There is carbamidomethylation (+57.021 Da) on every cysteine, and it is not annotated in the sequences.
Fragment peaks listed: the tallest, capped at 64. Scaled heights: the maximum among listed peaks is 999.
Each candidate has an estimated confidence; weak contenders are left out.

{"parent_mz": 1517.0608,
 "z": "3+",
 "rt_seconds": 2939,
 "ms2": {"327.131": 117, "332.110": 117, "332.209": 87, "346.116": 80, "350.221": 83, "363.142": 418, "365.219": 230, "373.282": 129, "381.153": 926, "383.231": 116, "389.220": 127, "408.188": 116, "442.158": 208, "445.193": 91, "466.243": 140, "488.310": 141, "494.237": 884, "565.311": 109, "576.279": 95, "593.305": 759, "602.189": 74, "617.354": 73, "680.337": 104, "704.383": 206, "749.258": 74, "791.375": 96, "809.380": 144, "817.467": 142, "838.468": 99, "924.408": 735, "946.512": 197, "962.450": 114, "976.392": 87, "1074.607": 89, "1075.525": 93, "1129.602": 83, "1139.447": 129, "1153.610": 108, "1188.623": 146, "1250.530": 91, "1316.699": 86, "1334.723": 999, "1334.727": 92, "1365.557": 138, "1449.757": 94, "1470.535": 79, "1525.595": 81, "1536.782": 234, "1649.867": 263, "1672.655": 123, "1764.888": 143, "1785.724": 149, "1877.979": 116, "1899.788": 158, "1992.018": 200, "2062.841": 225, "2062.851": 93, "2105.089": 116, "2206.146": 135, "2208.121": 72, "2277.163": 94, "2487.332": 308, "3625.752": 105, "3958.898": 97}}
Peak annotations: 373.282 -> y_3 | 488.310 -> y_4 | 617.354 -> y_5 | 704.383 -> y_6 | 817.467 -> y_7 | 946.512 -> y_8 | 1074.607 -> y_9 | 1334.723 -> y_11 | 1449.757 -> y_12 | 1536.782 -> y_13 | 1649.867 -> y_14 | 1764.888 -> y_15 | 1877.979 -> y_16 | 1992.018 -> y_17 | 2105.089 -> y_18 | 2206.146 -> y_19 | 2487.332 -> y_22 | 3625.752 -> y_31 | 381.153 -> b_3 | 494.237 -> b_4 | 593.305 -> b_5 | 680.337 -> b_6 | 809.380 -> b_7 | 924.408 -> b_8 | 1250.530 -> b_11 | 1365.557 -> b_12 | 1525.595 -> b_13 | 1672.655 -> b_14 | 1785.724 -> b_15 | 1899.788 -> b_16 | 2062.841 -> b_17 | 1316.699 -> y_11-H2O | 363.142 -> b_3-H2O | 576.279 -> b_5-NH3 | 791.375 -> b_7-H2O | 466.243 -> a_4 | 565.311 -> a_5 | 327.131 -> internal-DPN | 332.110 -> internal-SED | 350.221 -> internal-HLV | 383.231 -> internal-PLAT | 389.220 -> internal-PYK | 442.158 -> internal-DPND | 445.193 -> internal-ISED | 602.189 -> internal-PNDDC | 749.258 -> internal-PNDDCF
Call: NEHLVSEDPNDDCFINYPLATINLDISDPYKEISEDLIK (confidence 99%)
PTMs: only the fixed ones
Molecular formula: C200H306N48O71S
Matched intensity: 84%
Backbone bonds with an ion: 29 of 38
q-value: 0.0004
From protein: High molecular weight rhoptry protein 2 (RhopH2, C0H571)
Residues: 1332-1370
Species: Plasmodium falciparum
Observed mass: 4548.161 Da
Residues the ladder does not order: N1-H3, P9-D11, P18-A20, P29-Y30, L37-K39

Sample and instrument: The sample was prepared from Plasmodium falciparum 3D7. Sample conditions: strain: 3D7; genotype: PfMed31 HA-tagged; treatment: bait: PfMed31-HA. The protein sample was treated with trypsin for digestion. Run on Q Exactive.